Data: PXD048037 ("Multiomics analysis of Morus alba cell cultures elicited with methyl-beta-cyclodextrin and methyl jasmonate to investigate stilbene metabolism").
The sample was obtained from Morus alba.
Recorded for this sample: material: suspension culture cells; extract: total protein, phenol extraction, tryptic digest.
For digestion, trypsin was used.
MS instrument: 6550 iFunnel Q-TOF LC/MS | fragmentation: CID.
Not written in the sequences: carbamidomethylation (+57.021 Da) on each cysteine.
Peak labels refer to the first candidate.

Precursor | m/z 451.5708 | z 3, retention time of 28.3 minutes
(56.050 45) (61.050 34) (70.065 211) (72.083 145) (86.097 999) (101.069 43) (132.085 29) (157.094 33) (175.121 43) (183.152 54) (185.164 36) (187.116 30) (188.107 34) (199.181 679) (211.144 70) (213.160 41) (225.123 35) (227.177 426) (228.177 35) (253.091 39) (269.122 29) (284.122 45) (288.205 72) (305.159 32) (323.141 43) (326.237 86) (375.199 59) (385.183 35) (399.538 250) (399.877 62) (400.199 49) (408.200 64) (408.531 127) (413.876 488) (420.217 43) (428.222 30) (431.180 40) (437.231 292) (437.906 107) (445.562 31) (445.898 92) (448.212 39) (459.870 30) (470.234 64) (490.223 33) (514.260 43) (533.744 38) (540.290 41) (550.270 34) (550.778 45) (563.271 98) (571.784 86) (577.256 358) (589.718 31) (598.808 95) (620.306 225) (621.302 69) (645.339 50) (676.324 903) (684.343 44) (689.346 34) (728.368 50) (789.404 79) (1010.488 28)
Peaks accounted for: 175.121 is y1 +R, 288.205 is y2 +L, 540.290 is y4 +DH, 684.343 is y6 +GS, 428.222 is y7^2 +K(+43.01), 514.260 is y9^2 +AT, 571.784 is y10^2 +D, 620.306 is y11^2 +P, 413.876 is y11^3, 211.144 is b2 +LP, 305.159 is y5-H2O^2, 470.234 is y8-NH3^2, 1010.488 is y9-NH3, 563.271 is y10-NH3^2, 183.152 is a2, 445.562 is precursor-H2O^3, 445.898 is precursor-NH3^3, 284.122 is int(PDA), 70.065 is immonium P, 86.097 is immonium L/I
Possible identities:
#1 LPDATK(+43.01)GSDHLR	0.75